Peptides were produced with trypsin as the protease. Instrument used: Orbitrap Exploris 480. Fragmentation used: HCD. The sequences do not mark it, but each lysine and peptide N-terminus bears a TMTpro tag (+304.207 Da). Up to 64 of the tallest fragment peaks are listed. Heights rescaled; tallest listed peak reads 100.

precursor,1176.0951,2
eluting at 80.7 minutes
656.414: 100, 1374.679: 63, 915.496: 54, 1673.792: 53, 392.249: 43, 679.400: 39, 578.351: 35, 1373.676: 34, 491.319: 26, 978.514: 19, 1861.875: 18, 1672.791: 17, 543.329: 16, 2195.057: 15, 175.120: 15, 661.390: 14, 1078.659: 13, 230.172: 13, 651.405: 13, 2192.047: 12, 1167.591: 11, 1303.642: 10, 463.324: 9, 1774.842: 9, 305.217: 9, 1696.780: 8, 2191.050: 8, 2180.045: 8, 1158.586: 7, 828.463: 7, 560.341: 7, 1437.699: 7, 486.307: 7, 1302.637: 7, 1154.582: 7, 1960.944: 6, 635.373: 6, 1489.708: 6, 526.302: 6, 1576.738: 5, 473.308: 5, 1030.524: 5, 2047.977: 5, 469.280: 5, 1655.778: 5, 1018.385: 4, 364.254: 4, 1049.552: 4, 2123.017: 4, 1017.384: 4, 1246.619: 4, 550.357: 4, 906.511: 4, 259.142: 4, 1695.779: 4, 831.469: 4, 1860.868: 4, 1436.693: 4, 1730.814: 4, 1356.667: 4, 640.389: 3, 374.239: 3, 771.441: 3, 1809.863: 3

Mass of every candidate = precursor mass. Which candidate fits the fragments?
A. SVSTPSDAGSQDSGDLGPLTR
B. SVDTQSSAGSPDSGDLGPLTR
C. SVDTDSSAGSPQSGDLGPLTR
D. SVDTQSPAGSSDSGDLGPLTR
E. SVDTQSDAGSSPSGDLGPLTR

The answer is A. A count of matched b and y ions gives 21 for A, 13 for B, 12 for C, 13 for D and 12 for E.

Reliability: 99%
Marked peaks:
mz,ion
175.120,y1
259.142,y2-NH3
305.217,whole tag
364.254,a1
392.249,b1
463.324,a2
469.280,y4-NH3
473.308,b2-H2O
486.307,y4
491.319,b2
526.302,y5-NH3
543.329,y5
550.357,a3
560.341,b3-H2O
578.351,b3
651.405,a4
656.414,y6
661.390,b4-H2O
679.400,b4
771.441,y7
828.463,y8
915.496,y9
978.514,b7
1030.524,y10
1049.552,b8
1158.586,y11
1167.591,p-NH3++
1302.637,y13
1303.642,y13 isotope
1373.676,y14
1436.693,b12
1655.778,y17-NH3
1672.791,y17
1695.779,b15
1860.868,y19